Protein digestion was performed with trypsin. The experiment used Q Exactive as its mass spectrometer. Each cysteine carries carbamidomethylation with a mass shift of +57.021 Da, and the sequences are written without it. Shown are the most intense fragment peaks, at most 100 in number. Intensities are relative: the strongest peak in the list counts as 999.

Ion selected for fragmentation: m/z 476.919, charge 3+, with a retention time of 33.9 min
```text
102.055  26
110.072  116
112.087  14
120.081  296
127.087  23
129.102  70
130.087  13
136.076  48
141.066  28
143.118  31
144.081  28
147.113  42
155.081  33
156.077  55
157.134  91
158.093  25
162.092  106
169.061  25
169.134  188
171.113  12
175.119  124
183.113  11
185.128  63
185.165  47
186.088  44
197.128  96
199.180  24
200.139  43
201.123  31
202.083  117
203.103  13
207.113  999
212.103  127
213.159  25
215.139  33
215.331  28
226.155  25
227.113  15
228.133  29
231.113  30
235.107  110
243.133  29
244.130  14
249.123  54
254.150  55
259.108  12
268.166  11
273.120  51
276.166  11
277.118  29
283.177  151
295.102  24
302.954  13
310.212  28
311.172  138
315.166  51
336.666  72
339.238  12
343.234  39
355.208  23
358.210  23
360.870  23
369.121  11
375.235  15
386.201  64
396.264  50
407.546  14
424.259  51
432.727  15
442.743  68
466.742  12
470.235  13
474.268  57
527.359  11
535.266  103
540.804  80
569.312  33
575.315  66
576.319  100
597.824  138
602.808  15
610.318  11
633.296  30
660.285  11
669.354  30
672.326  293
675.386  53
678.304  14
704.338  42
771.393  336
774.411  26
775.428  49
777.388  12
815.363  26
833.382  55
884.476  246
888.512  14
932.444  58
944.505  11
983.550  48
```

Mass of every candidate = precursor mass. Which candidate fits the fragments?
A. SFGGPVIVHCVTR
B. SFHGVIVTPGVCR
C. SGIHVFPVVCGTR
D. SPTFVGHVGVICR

The peptide is SFGGPVIVHCVTR (A).

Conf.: 99%
Peak identities:
- H immonium, 110.072
- R-NH3 immonium, 112.087
- F immonium, 120.081
- GP-CO internal, 127.087
- GP internal, 155.081
- y1-NH3, 158.093
- PV-CO internal, 169.134
- y1, 175.119
- VT-H2O internal, 183.113
- VI-CO internal, 185.165
- PV internal, 197.128
- VT internal, 201.123
- a2, 207.113
- GGP internal, 212.103
- VI internal, 213.159
- b2, 235.107
- GPV internal, 254.150
- y2, 276.166
- PVI internal, 310.212
- GGPV internal, 311.172
- y5++, 336.666
- y3-NH3, 358.210
- y3, 375.235
- y6++, 386.201
- y7++, 442.743
- y4, 535.266
- y9++, 540.804
- y10++, 569.312
- y11++, 597.824
- y5, 672.326
- y6, 771.393
- y7, 884.476
- y8, 983.550
Further peaks fit a co-eluting peptide: IASNIVEAYDKAH [z=3] - y1 156.077, b2 185.128, y2 227.113, y3 355.208, y4 470.235, y5 633.296, y6 704.338, y7 833.382, y8 932.444